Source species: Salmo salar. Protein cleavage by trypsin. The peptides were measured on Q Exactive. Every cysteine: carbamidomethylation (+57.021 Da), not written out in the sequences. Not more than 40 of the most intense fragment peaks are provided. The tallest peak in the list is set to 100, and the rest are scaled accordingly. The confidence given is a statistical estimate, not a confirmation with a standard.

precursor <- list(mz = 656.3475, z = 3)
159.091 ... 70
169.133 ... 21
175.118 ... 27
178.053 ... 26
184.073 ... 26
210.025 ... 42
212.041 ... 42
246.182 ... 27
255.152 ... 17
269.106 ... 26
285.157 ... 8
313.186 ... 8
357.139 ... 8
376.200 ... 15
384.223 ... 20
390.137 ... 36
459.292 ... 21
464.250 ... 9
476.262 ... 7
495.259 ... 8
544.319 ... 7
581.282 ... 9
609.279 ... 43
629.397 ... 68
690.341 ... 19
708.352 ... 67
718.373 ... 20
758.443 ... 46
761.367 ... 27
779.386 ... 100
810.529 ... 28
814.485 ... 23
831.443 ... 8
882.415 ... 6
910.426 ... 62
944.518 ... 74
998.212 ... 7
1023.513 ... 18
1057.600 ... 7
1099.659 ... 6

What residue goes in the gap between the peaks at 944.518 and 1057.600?
Gap: 113.082 | Match: leucine or isoleucine (L/I) | Residue mass: 113.084

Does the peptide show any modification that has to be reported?
No, there is none to report.

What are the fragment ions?
y2 +VK at 246.182 | y4 +NV at 459.292 | y6 +GL at 629.397 | y7 +E at 758.443 | y8 +W at 944.518 | y9 +I at 1057.600 | b2 +MH at 269.106 | b6 at 609.279 | b7 +V at 708.352 | b8 +A at 779.386 | b9 +M at 910.426 | b10 +I at 1023.513 | y8-NH3^2+ at 464.250 | b7-H2O at 690.341 | b8-H2O at 761.367 | a6 at 581.282 | GLN internal at 285.157 | NVV internal at 313.186 | GLNV internal at 384.223 | imm W at 159.091

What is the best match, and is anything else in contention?
MHSGPVVAMIWEGLNVVK, probability 99%